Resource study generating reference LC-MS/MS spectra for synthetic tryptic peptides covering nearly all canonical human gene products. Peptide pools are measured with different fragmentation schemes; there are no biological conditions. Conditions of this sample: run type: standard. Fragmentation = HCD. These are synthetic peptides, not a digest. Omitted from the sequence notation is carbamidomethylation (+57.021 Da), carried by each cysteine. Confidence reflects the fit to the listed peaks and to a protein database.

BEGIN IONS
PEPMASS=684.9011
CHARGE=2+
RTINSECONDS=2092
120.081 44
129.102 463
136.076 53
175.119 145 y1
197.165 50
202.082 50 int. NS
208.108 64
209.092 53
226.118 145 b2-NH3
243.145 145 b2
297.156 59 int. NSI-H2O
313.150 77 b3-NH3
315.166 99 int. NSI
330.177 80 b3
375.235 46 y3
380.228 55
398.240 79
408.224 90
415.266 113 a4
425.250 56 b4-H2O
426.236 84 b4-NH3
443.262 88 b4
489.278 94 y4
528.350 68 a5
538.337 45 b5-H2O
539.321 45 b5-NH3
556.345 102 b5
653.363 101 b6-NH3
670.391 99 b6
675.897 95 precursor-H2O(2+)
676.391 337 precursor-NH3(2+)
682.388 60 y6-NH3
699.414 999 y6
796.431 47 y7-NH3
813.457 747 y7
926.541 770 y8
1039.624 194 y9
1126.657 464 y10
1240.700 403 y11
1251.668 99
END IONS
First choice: KNSILNPINSIR
Certainty: 99%
Mods: none | Molecular formula: C59H105N19O18 | Calculated monoisotopic mass: 1367.7885 Da | Share of listed intensity explained: 85% | Bond coverage: 9 of 11 | Precursor neutral mass: 1367.788 Da | Order taken from the database: P7-I8, S10-I11